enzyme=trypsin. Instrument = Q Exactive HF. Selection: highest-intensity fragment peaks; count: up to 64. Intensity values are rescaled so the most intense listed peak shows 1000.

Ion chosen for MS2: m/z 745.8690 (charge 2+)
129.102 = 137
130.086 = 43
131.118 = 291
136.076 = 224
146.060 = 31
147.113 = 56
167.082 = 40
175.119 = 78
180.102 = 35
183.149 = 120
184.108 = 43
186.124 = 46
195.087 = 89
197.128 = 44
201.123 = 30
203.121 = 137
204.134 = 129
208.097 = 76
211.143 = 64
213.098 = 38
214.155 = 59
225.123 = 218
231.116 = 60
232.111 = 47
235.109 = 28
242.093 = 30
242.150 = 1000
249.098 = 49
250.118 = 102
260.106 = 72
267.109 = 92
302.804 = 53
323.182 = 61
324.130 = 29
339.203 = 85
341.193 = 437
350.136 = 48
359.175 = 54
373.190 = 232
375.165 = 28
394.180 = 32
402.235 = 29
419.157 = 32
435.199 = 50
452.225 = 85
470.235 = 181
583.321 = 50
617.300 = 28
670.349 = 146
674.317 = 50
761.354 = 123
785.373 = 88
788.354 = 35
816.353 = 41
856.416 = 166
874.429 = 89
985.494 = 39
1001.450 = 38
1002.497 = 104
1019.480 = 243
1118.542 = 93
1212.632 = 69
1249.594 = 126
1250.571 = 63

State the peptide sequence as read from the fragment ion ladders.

A neutral mass of 1489.723 Da follows from the precursor at m/z 745.8690 with charge 2+.

y series, C-terminal residue first, counted from water plus a proton (19.018):
y1 147.113: +128.095 = K
y2 204.134: +57.021 = G
y3 341.193: +137.059 = H
y4 470.235: +129.042 = E
y5 583.321: +113.086 = L/I
y6 670.349: +87.028 = S
y7 785.373: +115.024 = D
y8 856.416: +71.043 = A
y9 1019.480: +163.064 = Y
y10 1118.542: +99.062 = V
y11 1249.594: +131.052 = M
Beyond the last y ion, up to the whole peptide (MH+): 241.14 = a gap, perhaps L/I + Q

We read the b series from the N-terminus, starting from a proton (1.007):
b2 242.150: +241.143 = a gap, perhaps L/I + Q
b3 373.190: +131.040 = M

So far the sequence reads [241.143 Da]MVYADSLEHGK, with masses in place of the unread parts. L = Leu or Ile.

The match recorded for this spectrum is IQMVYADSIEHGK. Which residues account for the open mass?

Gap 241.143 -> IQ (241.143)
Calculated mass 1489.724 Da; observed 1489.723 Da.

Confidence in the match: 99%
Peak identities: 129.102 y1-H2O; 130.086 y1-NH3; 136.076 imm Y; 147.113 y1; 186.124 y2-H2O; 195.087 int HG; 201.123 int SI; 203.121 int MV-CO; 204.134 y2; 214.155 a2; 225.123 b2-NH3; 231.116 int MV; 232.111 int QM-CO; 235.109 int YA; 242.150 b2; 249.098 int EH-H2O; 260.106 int QM; 267.109 int EH; 323.182 y3-H2O; 324.130 int EHG; 341.193 y3; 350.136 int YAD; 359.175 int QMV; 373.190 b3; 394.180 int MVY; 452.225 y4-H2O; 470.235 y4; 583.321 y5; 670.349 y6; 785.373 y7; 856.416 y8; 1019.480 y9; 1118.542 y10; 1249.594 y11
Likely co-fragmented peptide: NYPIQLSGGEQQR, 2+, precursor 745.37. Ions: 175.119 y1; 375.165 b3; 617.300 y5; 674.317 y6; 761.354 y7; 1002.497 y9; 1212.632 y11